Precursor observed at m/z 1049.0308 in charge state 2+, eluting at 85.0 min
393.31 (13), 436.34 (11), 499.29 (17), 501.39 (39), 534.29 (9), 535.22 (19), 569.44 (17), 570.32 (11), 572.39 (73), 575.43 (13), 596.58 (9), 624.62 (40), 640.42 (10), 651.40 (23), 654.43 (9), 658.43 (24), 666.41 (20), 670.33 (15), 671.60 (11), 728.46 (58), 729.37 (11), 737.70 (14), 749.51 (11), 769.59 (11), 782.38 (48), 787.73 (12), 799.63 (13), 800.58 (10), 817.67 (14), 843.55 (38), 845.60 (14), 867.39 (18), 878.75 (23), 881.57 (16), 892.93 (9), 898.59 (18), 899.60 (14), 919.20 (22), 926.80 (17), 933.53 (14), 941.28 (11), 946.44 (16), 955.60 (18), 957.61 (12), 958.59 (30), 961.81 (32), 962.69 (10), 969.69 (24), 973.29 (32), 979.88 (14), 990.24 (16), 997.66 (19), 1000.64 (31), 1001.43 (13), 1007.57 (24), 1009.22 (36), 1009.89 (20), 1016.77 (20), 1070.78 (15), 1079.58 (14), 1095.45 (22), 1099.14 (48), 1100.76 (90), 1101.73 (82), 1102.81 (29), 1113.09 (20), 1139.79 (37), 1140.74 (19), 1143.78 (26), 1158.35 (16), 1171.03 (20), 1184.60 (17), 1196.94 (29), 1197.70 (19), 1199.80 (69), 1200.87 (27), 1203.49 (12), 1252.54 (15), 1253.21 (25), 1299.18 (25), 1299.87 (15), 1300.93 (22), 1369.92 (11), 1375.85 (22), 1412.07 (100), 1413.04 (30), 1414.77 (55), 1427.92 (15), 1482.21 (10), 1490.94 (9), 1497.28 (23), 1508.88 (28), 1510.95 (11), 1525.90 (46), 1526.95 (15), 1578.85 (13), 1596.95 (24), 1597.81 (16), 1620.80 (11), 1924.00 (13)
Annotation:
501.39 y(4)
572.39 y(5) +A
671.60 y(6) +V
728.46 y(7) +G
843.55 y(8) +D
958.59 y(9) +D
1100.76 y(11) +AA
1199.80 y(12) +V
1412.07 y(14) +LV
1510.95 y(15) +V
799.63 b(8)
898.59 b(9) +V
997.66 b(10) +V
1139.79 b(12) +AA
1369.92 b(14) +DD
1525.90 b(16) +GV
1596.95 b(17) +A
654.43 y(6)-NH3
499.29 b(5)-NH3
569.44 b(6)-H2O
881.57 b(9)-NH3
1508.88 b(16)-NH3
1578.85 b(17)-H2O
658.43 a(7)
729.37 y(7)+i
1140.74 b(12)+i
1200.87 y(12)+i
1413.04 y(14)+i
1526.95 b(16)+i
1597.81 b(17)+i
Peptide candidates: {"SQADNAVLVVAADDGVAPQTR": "99%"}
PTMs: none
Formula: C87H145N27O33
Theoretical neutral mass: 2096.0498 Da
Error: -1.3 ppm
Intensity explained: 40%
Bonds covered: 11 of 20
Observed mass: 2096.047 Da

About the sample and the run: Biological source: Haloferax volcanii. Nickel-chelating Sepharose affinity eluates dialyzed, trypsin digested, C18 desalted; nanoLC on 50 cm C18 column, Orbitrap Velos Pro, data-dependent CID or HCD MS/MS; Proteome Discoverer SEQUEST search. Cleavage enzyme: trypsin. The peptide ions were fragmented by CID; the mass spectrometer was LTQ Orbitrap Velos. The fragment scans are low resolution (about ±0.5 m/z).